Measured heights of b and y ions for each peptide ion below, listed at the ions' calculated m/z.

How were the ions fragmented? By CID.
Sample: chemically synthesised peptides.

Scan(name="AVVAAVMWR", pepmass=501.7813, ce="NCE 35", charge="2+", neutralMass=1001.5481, peaks=[(171.1128,11,"b(2)+"),(175.1190,27,"y(1)+"),(270.1812,19,"b(3)+"),(296.1572,2,"y(4)++"),(331.6758,1,"y(5)++"),(341.2183,18,"b(4)+"),(361.1983,27,"y(2)+"),(367.1943,3,"y(6)++"),(412.2554,43,"b(5)+"),(416.7285,35,"y(7)++"),(466.2628,13,"y(8)++"),(492.2387,100,"y(3)+"),(511.3239,14,"b(6)+"),(591.3072,32,"y(4)+"),(642.3643,22,"b(7)+"),(662.3443,30,"y(5)+"),(733.3814,30,"y(6)+"),(828.4437,5,"b(8)+"),(832.4498,31,"y(7)+")])

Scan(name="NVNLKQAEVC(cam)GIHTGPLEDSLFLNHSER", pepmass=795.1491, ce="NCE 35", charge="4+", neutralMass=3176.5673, peaks=[(264.6299,4,"y(4)++"),(304.1616,8,"y(2)+"),(321.6513,4,"y(5)++"),(328.1616,12,"b(3)+"),(339.1822,4,"y(8)+++"),(349.2032,1,"b(6)++"),(378.1934,7,"y(6)++"),(391.1936,23,"y(3)+"),(441.2456,21,"b(4)+"),(449.2431,3,"b(8)++"),(451.7276,33,"y(7)++"),(487.2440,3,"y(12)+++"),(488.5856,3,"b(13)+++"),(498.7773,7,"b(9)++"),(508.2696,8,"y(8)++"),(519.5950,3,"y(13)+++"),(528.2525,35,"y(4)+"),(538.6021,4,"y(14)+++"),(541.2753,1,"b(15)+++"),(551.7856,40,"y(9)++"),(569.3406,4,"b(5)+"),(573.6263,1,"b(16)+++"),(609.2991,12,"y(10)++"),(617.9710,47,"y(16)+++"),(642.2954,85,"y(5)+"),(655.6656,15,"y(17)+++"),(663.8453,20,"b(12)++"),(673.8204,24,"y(11)++"),(674.6729,23,"y(18)+++"),(692.6775,9,"b(19)+++"),(697.3992,12,"b(6)+"),(721.6882,28,"b(20)+++"),(728.0164,29,"y(19)+++"),(730.3624,9,"y(12)++"),(732.3748,28,"b(13)++"),(755.3795,76,"y(6)+"),(759.3828,8,"b(21)+++"),(761.0392,57,"y(20)+++"),(768.4363,20,"b(7)+"),(778.8888,23,"y(13)++"),(782.8987,55,"b(14)++"),(804.0534,3,"y(21)+++"),(807.3995,28,"y(14)++"),(808.4056,19,"b(22)+++"),(811.4094,17,"b(15)++"),(827.7324,32,"y(22)+++"),(846.1003,5,"b(23)+++"),(857.9234,63,"y(15)++"),(870.4186,43,"y(23)+++"),(884.1146,5,"b(24)+++"),(897.4789,11,"b(8)+"),(902.4479,100,"y(7)+"),(913.1169,83,"y(24)+++"),(916.4778,13,"b(17)++"),(926.4528,67,"y(16)++"),(929.8010,24,"b(25)+++"),(950.8116,41,"y(25)+++"),(958.8116,13,"b(26)+++"),(980.9991,29,"b(18)++"),(982.9949,21,"y(17)++"),(988.8259,96,"y(26)+++"),(996.5472,32,"b(9)+"),(1001.8258,32,"b(27)+++"),(1011.5056,37,"y(18)++"),(1015.5320,11,"y(8)+"),(1021.8488,9,"y(27)+++"),(1038.5126,44,"b(19)++"),(1082.0286,25,"b(20)++"),(1091.5209,21,"y(19)++"),(1102.5640,12,"y(9)+"),(1138.5706,45,"b(21)++"),(1141.0552,4,"y(20)++"),(1156.5779,7,"b(10)+"),(1205.5764,9,"y(21)++"),(1212.1049,21,"b(22)++"),(1213.5994,23,"b(11)+"),(1217.5909,8,"y(10)+"),(1241.0950,12,"y(22)++"),(1268.6469,4,"b(23)++"),(1305.1243,4,"y(23)++"),(1325.6683,7,"b(24)++"),(1326.6835,21,"b(12)+"),(1369.1718,1,"y(24)++"),(1556.7704,3,"y(13)+")])

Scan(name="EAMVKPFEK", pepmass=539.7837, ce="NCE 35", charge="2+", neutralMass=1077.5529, peaks=[(201.0870,17,"b(2)+"),(276.1554,4,"y(2)+"),(332.1275,26,"b(3)+"),(374.2236,8,"y(6)++"),(423.2238,4,"y(3)+"),(431.1959,18,"b(4)+"),(439.7439,86,"y(7)++"),(466.7310,2,"b(8)++"),(475.2624,65,"y(8)++"),(520.2766,81,"y(4)+"),(648.3715,100,"y(5)+"),(656.3436,2,"b(6)+"),(747.4399,58,"y(6)+"),(803.4120,4,"b(7)+"),(878.4804,31,"y(7)+"),(932.4546,28,"b(8)+"),(949.5176,2,"y(8)+")])